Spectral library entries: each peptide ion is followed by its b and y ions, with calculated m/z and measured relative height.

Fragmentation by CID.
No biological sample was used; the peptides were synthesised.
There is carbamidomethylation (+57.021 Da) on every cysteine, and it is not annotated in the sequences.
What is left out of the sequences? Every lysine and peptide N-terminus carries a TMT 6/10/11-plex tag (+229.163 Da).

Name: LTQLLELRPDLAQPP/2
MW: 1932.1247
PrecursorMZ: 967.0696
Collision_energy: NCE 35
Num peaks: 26
343.254 1 b1+
444.302 1 b2+
525.303 1 y5+
572.361 4 b3+
685.445 5 b4+
704.922 22 b10++
745.422 1 y13++
761.464 6 b11++
795.946 3 y14++
796.982 6 b12++
798.529 5 b5+
861.012 100 b13++
893.484 6 y8+
909.538 25 b14++
927.571 14 b6+
1006.568 9 y9+
1040.655 2 b7+
1135.611 4 y10+
1196.756 6 b8+
1248.695 4 y11+
1361.779 3 y12+
1408.836 2 b10+
1489.837 1 y13+
1590.885 4 y14+
1592.957 2 b12+
1721.016 17 b13+

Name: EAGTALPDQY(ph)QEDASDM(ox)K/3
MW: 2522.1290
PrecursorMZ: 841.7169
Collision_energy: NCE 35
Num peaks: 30
359.213 1 b1+
376.276 9 y1+
398.707 1 y5++
430.250 1 b2+
456.221 1 y6++
520.742 1 y7++
523.311 7 y2+
584.771 7 y8++
588.319 3 b4+
638.338 16 y3+
659.356 15 b5+
706.286 3 y9++
725.370 30 y4+
770.315 8 y10++
772.440 100 b6+
796.407 11 y5+
827.829 3 y11++
869.493 2 b7+
876.355 77 y12++
911.434 14 y6+
932.897 9 y13++
968.416 2 y14++
984.520 6 b8+
1040.477 7 y7+
1047.450 1 y16++
1112.578 5 b9+
1168.535 2 y8+
1355.608 4 b10+
1411.565 1 y9+
1483.667 2 b11+

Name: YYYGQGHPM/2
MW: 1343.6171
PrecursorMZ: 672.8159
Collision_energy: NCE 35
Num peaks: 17
247.111 27 y2+
384.170 2 y3+
393.234 3 b1+
441.191 2 y4+
476.703 1 y8++
549.764 100 b7++
556.297 7 b2+
569.250 2 y5+
598.290 20 b8++
626.271 6 y6+
719.360 6 b3+
776.382 5 b4+
789.335 4 y7+
904.440 21 b5+
952.398 3 y8+
961.462 51 b6+
1098.521 64 b7+